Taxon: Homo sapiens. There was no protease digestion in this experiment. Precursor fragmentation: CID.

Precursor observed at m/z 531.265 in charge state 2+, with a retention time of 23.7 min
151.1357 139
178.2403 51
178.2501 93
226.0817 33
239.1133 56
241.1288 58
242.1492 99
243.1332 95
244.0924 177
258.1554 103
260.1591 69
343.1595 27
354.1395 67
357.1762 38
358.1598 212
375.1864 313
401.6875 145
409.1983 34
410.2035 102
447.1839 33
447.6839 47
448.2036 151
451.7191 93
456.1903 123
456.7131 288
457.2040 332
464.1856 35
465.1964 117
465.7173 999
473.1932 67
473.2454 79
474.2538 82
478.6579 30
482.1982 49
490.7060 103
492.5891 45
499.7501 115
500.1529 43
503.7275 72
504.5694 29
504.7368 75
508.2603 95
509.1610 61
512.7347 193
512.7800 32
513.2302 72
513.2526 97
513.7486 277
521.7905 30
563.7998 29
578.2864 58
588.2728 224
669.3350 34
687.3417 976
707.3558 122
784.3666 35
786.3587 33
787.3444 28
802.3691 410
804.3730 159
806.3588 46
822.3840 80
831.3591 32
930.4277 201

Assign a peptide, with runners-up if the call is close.
TRSQDVDQL (near certain)

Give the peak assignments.
b8++ at 465.7173, b6 at 687.3417, b7 at 802.3691, b8-NH3++ at 457.2040, y3 at 375.1864, b8-H2O++ at 456.7131, b5 at 588.2728, y3-NH3 at 358.1598, b8 at 930.4277, internal QD at 244.0924, y7 at 804.3730, b7++ at 401.6875, b2 at 258.1554, y2-H2O at 242.1492, y2-NH3 at 243.1332, y4 at 474.2538, b4 at 473.2454, y2 at 260.1591, b2-NH3 at 241.1288, y3-H2O at 357.1762, b6-H2O at 669.3350, y7-H2O at 786.3587, y7-NH3 at 787.3444, internal QDV at 343.1595